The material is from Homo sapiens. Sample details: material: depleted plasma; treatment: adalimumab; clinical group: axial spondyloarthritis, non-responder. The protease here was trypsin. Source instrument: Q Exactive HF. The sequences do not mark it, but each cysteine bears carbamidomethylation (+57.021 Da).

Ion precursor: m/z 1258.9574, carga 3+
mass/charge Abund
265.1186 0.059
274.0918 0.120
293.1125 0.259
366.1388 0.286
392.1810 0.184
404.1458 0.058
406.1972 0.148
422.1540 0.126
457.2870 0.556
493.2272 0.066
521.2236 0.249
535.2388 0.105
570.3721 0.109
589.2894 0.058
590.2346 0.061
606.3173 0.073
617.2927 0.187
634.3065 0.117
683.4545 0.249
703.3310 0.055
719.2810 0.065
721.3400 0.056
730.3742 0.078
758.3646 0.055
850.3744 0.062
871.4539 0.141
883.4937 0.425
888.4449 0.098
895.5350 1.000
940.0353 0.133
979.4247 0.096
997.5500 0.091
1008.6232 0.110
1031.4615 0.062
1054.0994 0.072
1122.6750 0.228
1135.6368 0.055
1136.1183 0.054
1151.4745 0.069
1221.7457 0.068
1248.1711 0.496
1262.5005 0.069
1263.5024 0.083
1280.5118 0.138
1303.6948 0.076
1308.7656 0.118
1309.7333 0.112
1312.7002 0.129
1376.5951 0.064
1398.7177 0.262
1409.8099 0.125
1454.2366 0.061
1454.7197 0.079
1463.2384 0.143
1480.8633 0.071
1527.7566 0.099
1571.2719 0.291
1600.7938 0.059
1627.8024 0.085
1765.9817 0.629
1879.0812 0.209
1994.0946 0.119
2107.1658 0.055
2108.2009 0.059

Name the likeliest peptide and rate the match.
VEYELSEEGDEPQYLDLPSTATSVNIPDLLPGRK, 0.99

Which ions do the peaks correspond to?
457.29 (y4); 570.37 (y5); 683.45 (y6); 895.54 (y8); 1008.62 (y9); 1122.68 (y10); 1221.75 (y11); 1308.77 (y12); 1409.81 (y13); 1480.86 (y14); 1765.98 (y17); 883.49 (y17(2+)); 1879.08 (y18); 940.04 (y18(2+)); 1994.09 (y19); 997.55 (y19(2+)); 2107.17 (y20); 1054.10 (y20(2+)); 1135.64 (y21(2+)); 1248.17 (y23(2+)); 1312.70 (y24(2+)); 1398.72 (y26(2+)); 1463.24 (y27(2+)); 1527.76 (y28(2+)); 1571.27 (y29(2+)); 1627.80 (y30(2+)); 392.18 (b3); 521.22 (b4); 634.31 (b5); 721.34 (b6); 850.37 (b7); 979.42 (b8); 1151.47 (b10); 1280.51 (b11); 1303.69 (y24-18(2+)); 1454.24 (y27-18(2+)); 1454.72 (y27-17(2+)); 703.33 (b6-18); 1262.50 (b11-18); 493.23 (a4); 606.32 (a5); 265.12 (internal-EY-28); 293.11 (internal-EY); 404.15 (internal-EYE-18); 406.20 (internal-YEL); 422.15 (internal-EYE); 535.24 (internal-EYEL); 617.29 (internal-PQYLD); 730.37 (internal-PQYLDL); 1263.50 (b11-18+i)

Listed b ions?
b3, b4, b5, b6, b7, b8, b10 and b11.

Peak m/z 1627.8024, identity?
The ion y30(2+) gives the peak at m/z 1627.8024; it corresponds to the last 30 residues (LSEEGDEPQYLDLPSTATSVNIPDLLPGRK), charge 2+.